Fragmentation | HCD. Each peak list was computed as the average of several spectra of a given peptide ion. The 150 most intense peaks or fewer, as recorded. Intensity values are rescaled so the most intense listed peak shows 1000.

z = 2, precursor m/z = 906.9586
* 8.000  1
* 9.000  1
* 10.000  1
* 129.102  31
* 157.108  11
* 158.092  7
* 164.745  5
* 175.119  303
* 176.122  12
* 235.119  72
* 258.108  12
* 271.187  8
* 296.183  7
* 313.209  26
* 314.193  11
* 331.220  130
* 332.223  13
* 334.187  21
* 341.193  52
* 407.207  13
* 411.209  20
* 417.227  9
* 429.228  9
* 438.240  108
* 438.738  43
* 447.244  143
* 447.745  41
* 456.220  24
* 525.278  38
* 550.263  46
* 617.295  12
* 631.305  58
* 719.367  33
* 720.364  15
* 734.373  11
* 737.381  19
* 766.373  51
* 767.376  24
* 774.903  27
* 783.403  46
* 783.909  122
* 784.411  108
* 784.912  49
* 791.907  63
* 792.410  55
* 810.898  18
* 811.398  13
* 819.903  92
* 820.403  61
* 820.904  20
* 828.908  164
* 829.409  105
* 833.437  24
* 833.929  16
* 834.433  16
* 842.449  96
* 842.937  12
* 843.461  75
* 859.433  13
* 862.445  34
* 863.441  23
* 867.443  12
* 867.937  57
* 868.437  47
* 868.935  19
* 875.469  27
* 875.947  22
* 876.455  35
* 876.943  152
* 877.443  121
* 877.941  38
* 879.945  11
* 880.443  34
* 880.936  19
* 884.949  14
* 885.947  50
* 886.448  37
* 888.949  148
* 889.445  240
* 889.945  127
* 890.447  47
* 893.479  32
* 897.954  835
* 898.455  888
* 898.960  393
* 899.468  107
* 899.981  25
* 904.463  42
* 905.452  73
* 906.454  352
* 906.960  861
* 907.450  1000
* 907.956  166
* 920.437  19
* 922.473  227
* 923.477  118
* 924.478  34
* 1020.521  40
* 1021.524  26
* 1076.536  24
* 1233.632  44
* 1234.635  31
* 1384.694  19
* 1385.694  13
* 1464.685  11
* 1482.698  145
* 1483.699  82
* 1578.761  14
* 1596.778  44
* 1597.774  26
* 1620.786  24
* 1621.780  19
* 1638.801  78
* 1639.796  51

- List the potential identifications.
  EQITYVADRPGHDRR
Probability correct: 0.99
Not ruled out: none

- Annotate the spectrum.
  907.450: p^2 iso1
898.455: p-H2O^2 iso1
906.960: p^2
897.954: p-H2O^2
898.960: p-H2O^2 iso2
175.119: y1
907.956: p^2 iso2
1482.698: b13
447.244: y7^2
331.220: y2
438.240: y7-H2O^2
899.468: p-H2O^2 iso3
819.903: b14^2
1483.699: b13 iso1
1638.801: b14
820.403: b14^2 iso1
1639.796: b14 iso1
438.738: y7-H2O^2 iso1
447.745: y7^2 iso1
876.455: y7-NH3
719.367: y6-H2O
893.479: y7
875.469: y7-H2O
313.209: y2-H2O
833.437: y14-H2O^2
1620.786: b14-H2O
1076.536: b9
820.904: b14^2 iso2
1621.780: b14-H2O iso1
737.381: y6
920.437: b8
810.898: b14-H2O^2
833.929: y14-H2O^2 iso1
834.433: y14-H2O^2 iso2
720.364: y6-H2O iso1
811.398: b14-H2O^2 iso1
332.223: y2 iso1
258.108: b2
617.295: b5-H2O
176.122: y1 iso1
734.373: b6
314.193: y2-NH3
157.108: y1-H2O
1464.685: b13-H2O
158.092: y1-NH3

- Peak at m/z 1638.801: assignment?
  m/z 1638.801 represents b14, namely the first 14 residues (EQITYVADRPGHDR), charge 1+.

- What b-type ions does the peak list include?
  b2, b6, b8, b9, b13 and b14.

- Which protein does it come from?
  dTDP-glucose 4,6-dehydratase 1 (rfbB, P37759), residues 289 to 303.